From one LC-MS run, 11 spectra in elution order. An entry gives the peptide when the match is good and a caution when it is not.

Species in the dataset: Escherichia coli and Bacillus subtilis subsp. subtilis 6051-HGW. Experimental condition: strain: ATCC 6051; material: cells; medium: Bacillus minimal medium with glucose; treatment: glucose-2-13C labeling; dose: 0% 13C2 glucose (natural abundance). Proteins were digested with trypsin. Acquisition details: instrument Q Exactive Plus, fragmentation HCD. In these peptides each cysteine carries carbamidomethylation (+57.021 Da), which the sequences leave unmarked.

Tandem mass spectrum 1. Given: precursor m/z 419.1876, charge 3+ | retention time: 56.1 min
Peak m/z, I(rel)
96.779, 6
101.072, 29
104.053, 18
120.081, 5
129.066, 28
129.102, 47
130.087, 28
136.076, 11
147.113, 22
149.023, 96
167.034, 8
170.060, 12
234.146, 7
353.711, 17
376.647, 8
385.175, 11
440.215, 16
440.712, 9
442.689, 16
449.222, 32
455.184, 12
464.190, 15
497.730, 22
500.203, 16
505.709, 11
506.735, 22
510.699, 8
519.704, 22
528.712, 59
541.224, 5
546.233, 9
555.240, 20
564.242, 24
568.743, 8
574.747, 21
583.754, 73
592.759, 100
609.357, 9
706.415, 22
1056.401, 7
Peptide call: AGDDAAGLAISEK, carrying a calcium ion in place of two protons (+37.947 Da) at an undetermined site
Probability: 40%
Runners-up: none of these [60%]
Interpreted peaks: 147.113 [y(1)] | 506.735 [y(10) 2+] | 564.242 [y(11) 2+] | 592.759 [y(12) 2+] | 129.066 [b(2)] | 129.102 [y(1)-H2O] | 130.087 [y(1)-NH3] | 497.730 [y(10)-H2O 2+] | 555.240 [y(11)-H2O 2+] | 583.754 [y(12)-H2O 2+] | 101.072 [a(2)]

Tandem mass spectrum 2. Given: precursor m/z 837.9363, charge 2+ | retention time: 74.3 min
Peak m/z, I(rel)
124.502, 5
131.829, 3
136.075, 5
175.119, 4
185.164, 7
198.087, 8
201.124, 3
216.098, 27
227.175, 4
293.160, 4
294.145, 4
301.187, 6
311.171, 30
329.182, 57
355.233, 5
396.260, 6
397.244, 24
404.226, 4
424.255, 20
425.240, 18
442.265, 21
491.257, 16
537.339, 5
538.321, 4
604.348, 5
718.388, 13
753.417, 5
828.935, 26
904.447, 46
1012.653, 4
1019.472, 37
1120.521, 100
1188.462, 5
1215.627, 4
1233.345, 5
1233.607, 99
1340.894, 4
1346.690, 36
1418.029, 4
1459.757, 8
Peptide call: QSLILTN(deam)GENLSTGAR
Probability: 99%
Theoretical neutral mass: 1673.8584 Da
Precursor error: -0.2 ppm
Protein's organism: Bacillus subtilis
Interpreted peaks: 175.119 [y(1)] | 404.226 [y(4)] | 491.257 [y(5)] | 718.388 [y(7)] | 904.447 [y(9)] | 1019.472 [y(10)] | 1120.521 [y(11)] | 1233.607 [y(12)] | 1346.690 [y(13)] | 216.098 [b(2)] | 329.182 [b(3)] | 442.265 [b(4)] | 198.087 [b(2)-H2O] | 311.171 [b(3)-H2O] | 424.255 [b(4)-H2O] | 425.240 [b(4)-NH3] | 537.339 [b(5)-H2O] | 538.321 [b(5)-NH3] | 753.417 [b(7)-H2O] | 301.187 [a(3)] | 828.935 [p-H2O 2+] | 201.124 [int. SL] | 227.175 [int. LI]

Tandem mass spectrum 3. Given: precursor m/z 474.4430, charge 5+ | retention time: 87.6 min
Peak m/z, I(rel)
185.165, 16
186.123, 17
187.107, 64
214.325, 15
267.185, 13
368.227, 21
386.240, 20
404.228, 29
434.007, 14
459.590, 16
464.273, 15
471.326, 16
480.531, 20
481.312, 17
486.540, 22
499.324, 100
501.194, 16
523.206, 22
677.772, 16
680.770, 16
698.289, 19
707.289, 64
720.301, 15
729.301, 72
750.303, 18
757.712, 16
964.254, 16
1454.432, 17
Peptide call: GKVTIISVIPSIDTGVCDAQTR and a calcium ion in place of two protons (+37.947 Da), position not fixed by the fragments
Probability: 40%
Runners-up: none of these [60%]
Interpreted peaks: 404.228 [y(3)] | 523.206 [y(9) 2+] | 680.770 [y(12) 2+] | 729.301 [y(13) 2+] | 186.123 [b(2)] | 386.240 [b(4)] | 499.324 [b(5)] | 720.301 [y(13)-H2O 2+] | 267.185 [b(3)-H2O] | 368.227 [b(4)-H2O] | 481.312 [b(5)-H2O] | 471.326 [a(5)] | 187.107 [int. SV]

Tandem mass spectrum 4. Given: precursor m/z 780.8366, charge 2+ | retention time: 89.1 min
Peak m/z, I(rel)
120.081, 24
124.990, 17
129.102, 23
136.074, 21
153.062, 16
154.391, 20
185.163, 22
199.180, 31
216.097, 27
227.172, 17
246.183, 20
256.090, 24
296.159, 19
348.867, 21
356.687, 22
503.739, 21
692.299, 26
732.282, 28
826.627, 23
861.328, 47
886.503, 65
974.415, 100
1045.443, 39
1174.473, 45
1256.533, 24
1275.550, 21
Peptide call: LGDTEALEFEEAGAS with a sodium ion in place of a proton (+21.982 Da); the site is not settled
Probability: 90%
Protein's organism: Bacillus subtilis
Interpreted peaks: 732.282 [y(7)] | 861.328 [y(8)] | 974.415 [y(9)] | 1045.443 [y(10)] | 1174.473 [y(11)] | 1275.550 [y(12)] | 1256.533 [b(11)] | 216.097 [y(3)-H2O] | 120.081 [Imm-F]

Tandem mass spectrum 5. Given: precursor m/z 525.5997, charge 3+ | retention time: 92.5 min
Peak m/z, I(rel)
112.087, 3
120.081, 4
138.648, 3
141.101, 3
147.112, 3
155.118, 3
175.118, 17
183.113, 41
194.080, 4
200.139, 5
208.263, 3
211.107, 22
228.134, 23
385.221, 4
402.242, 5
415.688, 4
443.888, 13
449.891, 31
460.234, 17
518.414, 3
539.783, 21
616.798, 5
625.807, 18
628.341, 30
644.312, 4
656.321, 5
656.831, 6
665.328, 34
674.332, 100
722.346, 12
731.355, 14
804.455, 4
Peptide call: LNPGDLISVPENIR and a calcium ion in place of two protons (+37.947 Da), position not fixed by the fragments
Probability: 40%
Runners-up: none of these [60%]
Interpreted peaks: 175.118 [y(1)] | 402.242 [y(3)] | 628.341 [y(5)] | 625.807 [y(11) 2+] | 674.332 [y(12) 2+] | 449.891 [y(12) 3+] | 731.355 [y(13) 2+] | 228.134 [b(2)] | 385.221 [y(3)-NH3] | 616.798 [y(11)-H2O 2+] | 665.328 [y(12)-H2O 2+] | 722.346 [y(13)-H2O 2+] | 211.107 [b(2)-NH3] | 200.139 [a(2)] | 112.087 [Imm-R-NH3]

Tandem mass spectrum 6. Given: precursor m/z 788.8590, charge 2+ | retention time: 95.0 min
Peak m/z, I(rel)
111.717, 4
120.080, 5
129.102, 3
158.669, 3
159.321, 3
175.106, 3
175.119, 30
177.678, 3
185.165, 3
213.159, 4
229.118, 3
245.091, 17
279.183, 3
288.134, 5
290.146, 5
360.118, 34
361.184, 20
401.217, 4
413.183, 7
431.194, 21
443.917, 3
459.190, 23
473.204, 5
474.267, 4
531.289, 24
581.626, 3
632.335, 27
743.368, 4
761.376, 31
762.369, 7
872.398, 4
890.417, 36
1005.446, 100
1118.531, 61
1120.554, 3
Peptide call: N(-nh3)FDVLDEETGLADR
Probability: 75%
Runners-up: none of these [25%]
Interpreted peaks: 175.119 [y(1)] | 290.146 [y(2)] | 361.184 [y(3)] | 474.267 [y(4)] | 531.289 [y(5)] | 632.335 [y(6)] | 761.376 [y(7)] | 890.417 [y(8)] | 1005.446 [y(9)] | 1118.531 [y(10)] | 245.091 [b(2)] | 360.118 [b(3)] | 459.190 [b(4)] | 743.368 [y(7)-H2O] | 431.194 [a(4)] | 185.165 [int. VL-CO] | 213.159 [int. VL] | 229.118 [int. LD] | 120.080 [Imm-F]

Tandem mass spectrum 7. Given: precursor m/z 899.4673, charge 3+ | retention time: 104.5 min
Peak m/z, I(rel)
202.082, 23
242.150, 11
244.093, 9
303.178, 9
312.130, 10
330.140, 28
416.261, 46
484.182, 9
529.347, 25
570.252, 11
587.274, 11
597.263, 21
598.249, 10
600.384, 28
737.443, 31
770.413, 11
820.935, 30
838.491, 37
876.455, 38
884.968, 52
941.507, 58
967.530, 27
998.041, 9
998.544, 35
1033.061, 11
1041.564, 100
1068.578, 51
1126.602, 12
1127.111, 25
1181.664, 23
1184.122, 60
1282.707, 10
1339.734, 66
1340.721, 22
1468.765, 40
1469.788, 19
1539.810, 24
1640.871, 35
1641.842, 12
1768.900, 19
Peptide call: NSQDGISLIQTAEGTLTETHAILQR
Probability: 75%
Runners-up: none of these [25%]
Interpreted peaks: 303.178 [y(2)] | 416.261 [y(3)] | 529.347 [y(4)] | 600.384 [y(5)] | 737.443 [y(6)] | 838.491 [y(7)] | 967.530 [y(8)] | 1068.578 [y(9)] | 1181.664 [y(10)] | 1282.707 [y(11)] | 1339.734 [y(12)] | 1468.765 [y(13)] | 1539.810 [y(14)] | 770.413 [y(14) 2+] | 1640.871 [y(15)] | 820.935 [y(15) 2+] | 1768.900 [y(16)] | 884.968 [y(16) 2+] | 941.507 [y(17) 2+] | 998.041 [y(18) 2+] | 1041.564 [y(19) 2+] | 1126.602 [y(21) 2+] | 1184.122 [y(22) 2+] | 202.082 [b(2)] | 330.140 [b(3)] | 876.455 [y(16)-NH3 2+] | 1033.061 [y(19)-NH3 2+] | 312.130 [b(3)-H2O] | 484.182 [b(5)-H2O] | 597.263 [b(6)-H2O] | 598.249 [b(6)-NH3] | 242.150 [int. IQ] | 244.093 [int. QD] | 1127.111 [y(21) 2+ isotope]

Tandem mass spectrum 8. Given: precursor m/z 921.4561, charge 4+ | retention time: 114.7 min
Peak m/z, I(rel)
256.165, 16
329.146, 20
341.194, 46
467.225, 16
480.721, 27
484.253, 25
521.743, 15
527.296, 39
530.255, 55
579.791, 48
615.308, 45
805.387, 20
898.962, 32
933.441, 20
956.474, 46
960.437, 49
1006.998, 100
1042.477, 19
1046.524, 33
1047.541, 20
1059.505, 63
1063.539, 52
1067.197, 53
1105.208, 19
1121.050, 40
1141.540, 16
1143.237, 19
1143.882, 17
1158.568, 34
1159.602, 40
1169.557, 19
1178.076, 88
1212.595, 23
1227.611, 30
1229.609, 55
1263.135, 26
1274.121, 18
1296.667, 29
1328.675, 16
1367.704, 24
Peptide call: AALNNPEVEVVAVNDLTDANMLAHLLQYDSVHGK plus a sodium ion in place of a proton (+21.982 Da), site not determined
Probability: 90%
Protein's organism: Bacillus subtilis
Interpreted peaks: 341.194 [y(3)] | 527.296 [y(5)] | 805.387 [y(7)] | 933.441 [y(8)] | 467.225 [y(8) 2+] | 1046.524 [y(9)] | 1159.602 [y(10)] | 1296.667 [y(11)] | 1367.704 [y(12)] | 898.962 [y(16) 2+] | 956.474 [y(17) 2+] | 1006.998 [y(18) 2+] | 1063.539 [y(19) 2+] | 1121.050 [y(20) 2+] | 1178.076 [y(21) 2+] | 1227.611 [y(22) 2+] | 1263.135 [y(23) 2+] | 1067.197 [y(29) 3+] | 1105.208 [y(30) 3+] | 1143.237 [y(31) 3+] | 256.165 [b(3)] | 484.253 [b(5)] | 960.437 [b(9)] | 1059.505 [b(10)] | 1158.568 [b(11)] | 1229.609 [b(12)] | 1328.675 [b(13)] | 1169.557 [y(21)-NH3 2+] | 1042.477 [b(10)-NH3] | 1141.540 [b(11)-NH3] | 1212.595 [b(12)-NH3] | 329.146 [int. VND]

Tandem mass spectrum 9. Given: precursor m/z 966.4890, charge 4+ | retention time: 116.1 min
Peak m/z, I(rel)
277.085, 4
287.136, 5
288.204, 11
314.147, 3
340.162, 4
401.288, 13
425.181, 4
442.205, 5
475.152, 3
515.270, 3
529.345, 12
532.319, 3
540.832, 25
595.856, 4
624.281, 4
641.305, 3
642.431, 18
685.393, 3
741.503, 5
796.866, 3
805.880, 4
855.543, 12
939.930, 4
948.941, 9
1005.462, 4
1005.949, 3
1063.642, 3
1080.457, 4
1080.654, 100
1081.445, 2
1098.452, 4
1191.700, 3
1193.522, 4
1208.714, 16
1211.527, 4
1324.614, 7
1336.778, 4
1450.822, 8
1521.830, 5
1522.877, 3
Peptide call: EM(ox)SEFTKNN(deam)ILSQASQAMLAQANQQPQNVLQLLR via the M+2 peak
Probability: 50%
Runners-up: EM(ox)SEFTKN(deam)NILSQASQAMLAQANQQPQNVLQLLR via the M+2 peak [40%]
Protein's organism: Bacillus subtilis
Interpreted peaks, taking the likeliest candidate: 288.204 [y(2)] | 401.288 [y(3)] | 529.345 [y(4)] | 642.431 [y(5)] | 741.503 [y(6)] | 855.543 [y(7)] | 1080.654 [y(9)] | 540.832 [y(9) 2+] | 1208.714 [y(10)] | 1336.778 [y(11)] | 1450.822 [y(12)] | 277.085 [b(2)] | 1098.452 [b(9)] | 1211.527 [b(10)] | 1324.614 [b(11)] | 805.880 [b(14) 2+] | 948.941 [b(17) 2+] | 532.319 [y(9)-NH3 2+] | 1191.700 [y(10)-NH3] | 475.152 [b(4)-H2O] | 1193.522 [b(10)-H2O] | 796.866 [b(14)-H2O 2+] | 939.930 [b(17)-H2O 2+] | 1005.462 [b(18)-H2O 2+] | 1005.949 [b(18)-NH3 2+] | 287.136 [int. SQA] | 314.147 [int. QAN] | 340.162 [int. PQN] | 442.205 [int. QANQ]

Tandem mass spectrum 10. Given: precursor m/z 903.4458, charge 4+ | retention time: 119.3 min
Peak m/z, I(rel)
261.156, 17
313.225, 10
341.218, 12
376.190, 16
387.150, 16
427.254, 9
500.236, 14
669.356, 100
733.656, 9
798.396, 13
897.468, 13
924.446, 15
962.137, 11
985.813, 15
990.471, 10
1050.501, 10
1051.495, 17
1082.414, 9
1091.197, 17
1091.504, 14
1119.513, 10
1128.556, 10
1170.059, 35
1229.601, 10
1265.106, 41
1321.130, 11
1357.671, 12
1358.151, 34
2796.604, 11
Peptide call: GGIIDEAALLEALENGHVAGAALDVFEVEPPVDNK with a calcium ion in place of two protons (+37.947 Da) (unlocalised)
Probability: 40%
Runners-up: none of these [60%]
Interpreted peaks: 261.156 [y(2)] | 376.190 [y(3)] | 669.356 [y(6)] | 798.396 [y(7)] | 897.468 [y(8)] | 1051.495 [y(20) 2+] | 1229.601 [y(23) 2+] | 1265.106 [y(24) 2+] | 924.446 [y(26) 3+] | 962.137 [y(27) 3+] | 985.813 [y(28) 3+] | 1128.556 [y(32) 3+] | 341.218 [b(4)] | 1170.059 [b(24) 2+] | 1357.671 [b(27) 2+] | 1321.130 [y(25)-NH3 2+] | 313.225 [a(4)] | 387.150 [int. DEAA] | 427.254 [int. ALLE]

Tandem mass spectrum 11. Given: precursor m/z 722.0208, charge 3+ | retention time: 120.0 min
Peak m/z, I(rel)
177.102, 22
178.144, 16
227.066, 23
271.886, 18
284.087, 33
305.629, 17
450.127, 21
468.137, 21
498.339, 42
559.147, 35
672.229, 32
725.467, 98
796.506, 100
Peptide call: EN(-nh3)GCDIYFEASVAGGIPILR
Probability: 40%
Runners-up: none of these [60%]
Interpreted peaks: 498.339 [y(4)] | 725.467 [y(7)] | 796.506 [y(8)] | 227.066 [b(2)] | 284.087 [b(3)] | 559.147 [b(5)] | 672.229 [b(6)]